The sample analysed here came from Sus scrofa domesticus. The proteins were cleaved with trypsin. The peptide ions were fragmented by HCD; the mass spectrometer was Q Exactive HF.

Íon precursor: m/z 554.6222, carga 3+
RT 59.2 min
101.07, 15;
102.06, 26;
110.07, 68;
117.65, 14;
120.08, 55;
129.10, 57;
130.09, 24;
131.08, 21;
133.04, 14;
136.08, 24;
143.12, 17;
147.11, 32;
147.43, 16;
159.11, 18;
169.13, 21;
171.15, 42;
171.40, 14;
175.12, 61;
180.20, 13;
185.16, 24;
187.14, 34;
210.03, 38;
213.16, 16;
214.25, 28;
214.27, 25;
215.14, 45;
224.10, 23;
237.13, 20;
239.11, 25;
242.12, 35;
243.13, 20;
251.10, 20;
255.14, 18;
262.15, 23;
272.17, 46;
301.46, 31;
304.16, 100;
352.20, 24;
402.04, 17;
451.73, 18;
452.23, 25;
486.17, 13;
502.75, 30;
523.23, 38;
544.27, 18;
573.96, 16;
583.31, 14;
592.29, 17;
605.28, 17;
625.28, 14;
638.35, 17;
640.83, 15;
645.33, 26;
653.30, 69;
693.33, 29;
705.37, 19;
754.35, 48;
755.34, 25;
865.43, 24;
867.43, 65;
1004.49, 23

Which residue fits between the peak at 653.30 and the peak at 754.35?
With a residue mass of 101.05, threonine (T) matches the gap of 101.05.

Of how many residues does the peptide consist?
It has 15 residues.

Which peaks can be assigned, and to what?
y2 304.16; y5 653.30; immonium H 110.07; y7 867.43; y1 175.12; y6 754.35; b3-H2O 242.12; y8++ 502.75; immonium E 102.06; y11++ 645.33; int. LTH 352.20; y8 1004.49; a2 131.08; y9-H2O++ 544.27

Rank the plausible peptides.
GTTLALTHITPHDER
Reliability: almost certain, 99%

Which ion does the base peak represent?
The ion at m/z 304.16 is y2, corresponding to the last 2 residues (ER), charge 1+.

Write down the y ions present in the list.
y1, y2, y5, y6, y7, y8 and y11.